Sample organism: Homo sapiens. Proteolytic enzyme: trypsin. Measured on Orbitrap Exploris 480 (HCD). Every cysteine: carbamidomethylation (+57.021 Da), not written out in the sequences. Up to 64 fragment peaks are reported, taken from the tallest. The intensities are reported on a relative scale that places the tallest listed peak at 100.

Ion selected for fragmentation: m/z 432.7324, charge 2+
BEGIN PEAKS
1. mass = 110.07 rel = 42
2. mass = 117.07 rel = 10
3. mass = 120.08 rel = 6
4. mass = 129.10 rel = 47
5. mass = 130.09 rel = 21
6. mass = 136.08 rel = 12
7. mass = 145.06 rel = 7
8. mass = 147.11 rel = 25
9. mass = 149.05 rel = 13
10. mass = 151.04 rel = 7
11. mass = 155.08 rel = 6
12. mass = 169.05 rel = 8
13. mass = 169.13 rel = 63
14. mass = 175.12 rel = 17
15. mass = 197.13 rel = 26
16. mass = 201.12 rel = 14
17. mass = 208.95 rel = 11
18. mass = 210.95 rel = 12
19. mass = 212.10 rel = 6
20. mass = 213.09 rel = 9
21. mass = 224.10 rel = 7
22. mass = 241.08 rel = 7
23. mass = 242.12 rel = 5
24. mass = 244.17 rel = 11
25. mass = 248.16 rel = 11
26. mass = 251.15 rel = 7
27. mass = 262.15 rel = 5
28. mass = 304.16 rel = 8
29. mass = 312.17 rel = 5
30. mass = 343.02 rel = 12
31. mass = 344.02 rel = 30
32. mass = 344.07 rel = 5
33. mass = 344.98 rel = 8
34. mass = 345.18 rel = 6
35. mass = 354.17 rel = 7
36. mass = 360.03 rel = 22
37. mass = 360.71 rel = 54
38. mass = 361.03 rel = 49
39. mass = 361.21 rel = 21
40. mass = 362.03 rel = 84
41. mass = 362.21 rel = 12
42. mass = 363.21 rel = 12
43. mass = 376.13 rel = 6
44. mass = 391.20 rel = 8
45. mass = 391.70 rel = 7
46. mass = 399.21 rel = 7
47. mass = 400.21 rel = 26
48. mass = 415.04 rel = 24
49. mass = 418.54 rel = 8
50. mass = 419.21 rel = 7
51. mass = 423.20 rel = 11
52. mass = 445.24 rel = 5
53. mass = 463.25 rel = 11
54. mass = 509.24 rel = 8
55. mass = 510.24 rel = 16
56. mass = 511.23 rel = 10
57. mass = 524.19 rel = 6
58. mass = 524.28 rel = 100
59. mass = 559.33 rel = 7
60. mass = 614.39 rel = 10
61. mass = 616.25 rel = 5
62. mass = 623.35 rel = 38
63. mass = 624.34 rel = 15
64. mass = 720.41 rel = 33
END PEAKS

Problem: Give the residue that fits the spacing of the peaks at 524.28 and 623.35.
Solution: Gap of 99.07 observed, consistent with residue mass 99.07 for valine (V).

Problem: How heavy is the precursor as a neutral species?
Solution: Mass (neutral) 863.450 Da, computed as (m/z − 1.00728) × 2.

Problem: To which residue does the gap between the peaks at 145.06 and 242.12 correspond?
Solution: Peak-to-peak difference 97.06; matches proline (P), residue mass 97.05.

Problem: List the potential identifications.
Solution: GSPVYVSR
Confidence in the match: 0.99
Also possible: none close

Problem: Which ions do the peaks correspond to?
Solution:
117.07 → a2
136.08 → Imm-Y
145.06 → b2
175.12 → y1
224.10 → b3-H2O
242.12 → b3
262.15 → y2
360.71 → y6^2+
362.21 → int VYV
524.28 → y4
623.35 → y5
720.41 → y6

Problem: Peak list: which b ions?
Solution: b2 and b3.

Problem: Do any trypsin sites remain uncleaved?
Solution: None were missed.

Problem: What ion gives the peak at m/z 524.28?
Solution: Identity of m/z 524.28: y4 - the last 4 residues (YVSR), charge 1+.

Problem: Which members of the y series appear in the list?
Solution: y1, y2, y4, y5 and y6.